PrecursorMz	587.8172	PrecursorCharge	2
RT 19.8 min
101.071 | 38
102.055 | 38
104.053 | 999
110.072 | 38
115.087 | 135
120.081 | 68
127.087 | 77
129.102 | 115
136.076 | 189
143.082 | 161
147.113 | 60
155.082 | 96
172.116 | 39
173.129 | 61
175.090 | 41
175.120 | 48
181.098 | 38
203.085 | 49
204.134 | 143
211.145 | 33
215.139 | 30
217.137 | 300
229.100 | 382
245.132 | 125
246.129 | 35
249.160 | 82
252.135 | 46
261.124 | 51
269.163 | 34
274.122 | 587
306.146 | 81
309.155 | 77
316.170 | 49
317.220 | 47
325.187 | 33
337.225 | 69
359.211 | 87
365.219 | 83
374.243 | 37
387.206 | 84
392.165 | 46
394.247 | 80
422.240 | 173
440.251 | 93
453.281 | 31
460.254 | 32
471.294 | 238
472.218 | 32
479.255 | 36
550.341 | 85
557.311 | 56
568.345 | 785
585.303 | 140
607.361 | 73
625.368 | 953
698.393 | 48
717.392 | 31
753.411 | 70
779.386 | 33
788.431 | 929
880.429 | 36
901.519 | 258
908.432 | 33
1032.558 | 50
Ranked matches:
* AAMLYGPPGIGK (confidence 0.99)
Modified residues: none; Elemental formula: C54H87N13O14S; Theoretical neutral mass: 1173.6216 Da; Explained intensity: 77%; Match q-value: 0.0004; From protein: Replication factor C subunit 1 (RFC1, P38630); Location: 348-359; Organism: Saccharomyces cerevisiae; Precursor neutral mass: 1173.620 Da
Ion assignments: 104.053 (immonium M), 115.087 (a2), 127.087 (internal-GP-CO), 129.102 (y1-H2O), 136.076 (immonium Y), 143.082 (b2), 147.113 (y1), 155.082 (internal-GP), 175.090 (internal-AM-CO), 203.085 (internal-AM), 204.134 (y2), 217.137 (internal-ML-CO), 245.132 (internal-ML), 246.129 (a3), 252.135 (internal-GPP), 274.122 (b3), 309.155 (internal-GPPG), 316.170 (internal-AML), 317.220 (y3), 325.187 (internal-PGIG), 359.211 (a4), 365.219 (internal-PPGI), 374.243 (y4), 387.206 (b4), 422.240 (internal-PPGIG), 471.294 (y5), 568.345 (y6), 625.368 (y7), 788.431 (y8), 901.519 (y9), 1032.558 (y10)

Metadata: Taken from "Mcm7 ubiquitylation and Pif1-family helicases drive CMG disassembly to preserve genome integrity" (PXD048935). This one is from Saccharomyces cerevisiae. Sample details: strain: W303 background; material: cell extract immunoprecipitate; time: mid S-phase; extract: IgG immunoprecipitation, gel lane cut into 40 slices. The digestion used trypsin. Note that the instrument was Orbitrap Exploris 480.